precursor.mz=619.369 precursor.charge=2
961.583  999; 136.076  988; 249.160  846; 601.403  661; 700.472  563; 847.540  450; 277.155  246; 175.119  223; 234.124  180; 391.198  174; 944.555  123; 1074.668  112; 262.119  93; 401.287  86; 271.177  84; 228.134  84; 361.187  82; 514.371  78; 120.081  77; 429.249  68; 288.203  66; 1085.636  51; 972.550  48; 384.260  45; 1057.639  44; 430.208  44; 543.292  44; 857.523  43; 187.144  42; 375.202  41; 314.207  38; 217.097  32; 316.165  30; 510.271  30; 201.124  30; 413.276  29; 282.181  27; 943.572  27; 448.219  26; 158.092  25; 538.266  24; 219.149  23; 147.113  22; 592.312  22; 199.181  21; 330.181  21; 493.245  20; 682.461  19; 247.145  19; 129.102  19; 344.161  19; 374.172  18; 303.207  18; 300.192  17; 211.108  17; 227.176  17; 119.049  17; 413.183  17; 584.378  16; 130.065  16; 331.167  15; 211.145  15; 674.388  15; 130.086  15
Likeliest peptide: YLNFVSIILR
Reliability: 99%
Calculated mass: 1236.7230 Da
Matched intensity: 91%
Cleavages seen: 9 of 9
Protein match: Cone cGMP-specific 3',5'-cyclic phosphodiesterase subunit alpha' (PDE6C, P51160)
Position in protein: 216-225
Protein's organism: Homo sapiens
Order taken from the database: none
Assignments:
120.081,F immonium
136.076,Y immonium
158.092,y1-NH3
175.119,y1
199.181,internal-II-CO
201.124,internal-SI
219.149,internal-FV-CO
227.176,internal-II
228.134,internal-LN
234.124,internal-NF-CO
247.145,internal-FV
249.160,a2
262.119,internal-NF
271.177,y2-NH3
277.155,b2
282.181,internal-VSI-H2O
288.203,y2
300.192,internal-VSI
314.207,internal-SII
361.187,internal-NFV
374.172,b3-NH3
375.202,internal-LNF
384.260,y3-NH3
391.198,b3
401.287,y3
413.276,internal-VSII
448.219,internal-NFVS
510.271,a4
514.371,y4
538.266,b4
584.378,y5-NH3
601.403,y5
682.461,y6-H2O
700.472,y6
847.540,y7
943.572,y8-H2O
944.555,y8-NH3
961.583,y8
1057.639,y9-NH3
1074.668,y9

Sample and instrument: The biological source of the sample is Homo sapiens. Sample details: clinical group: histologically normal; time: adult; material: retina; extract: SDS-PAGE gel protein fractionation; method: gel fractionation, LTQ Orbitrap Elite; fraction: 07. Enzyme: trypsin. Spectra were acquired by HCD fragmentation.